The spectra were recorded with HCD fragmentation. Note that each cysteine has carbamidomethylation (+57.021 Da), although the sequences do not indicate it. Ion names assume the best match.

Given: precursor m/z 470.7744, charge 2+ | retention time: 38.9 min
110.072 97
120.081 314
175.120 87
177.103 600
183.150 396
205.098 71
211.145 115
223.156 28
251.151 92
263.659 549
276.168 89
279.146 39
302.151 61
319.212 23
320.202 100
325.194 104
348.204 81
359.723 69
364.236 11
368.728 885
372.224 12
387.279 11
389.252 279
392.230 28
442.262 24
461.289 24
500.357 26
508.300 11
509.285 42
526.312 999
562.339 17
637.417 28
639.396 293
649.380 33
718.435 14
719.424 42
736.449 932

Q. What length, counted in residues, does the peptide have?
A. Peptide length = 8 residues.

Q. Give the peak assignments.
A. y1+ (175.120); y2+ (276.168); y3+ (389.252); y4+ (526.312); y4++ (263.659); y5+ (639.396); y5++ (320.202); y6+ (736.449); y6++ (368.728); y7++ (442.262); b2+ (205.098); b3+ (302.151); y3-NH3+ (372.224); y4-H2O+ (508.300); y4-NH3+ (509.285); y6-H2O+ (718.435); y6-NH3+ (719.424); y6-H2O++ (359.723); a2+ (177.103); internal PI-CO (183.150); internal PI (211.145); internal IH-CO (223.156); internal IH (251.151); internal PIH (348.204); internal IHL (364.236); internal PIHL (461.289); internal PIHLT (562.339); immonium H (110.072); immonium F (120.081)

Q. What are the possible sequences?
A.
1) GFPIHLTR [0.99]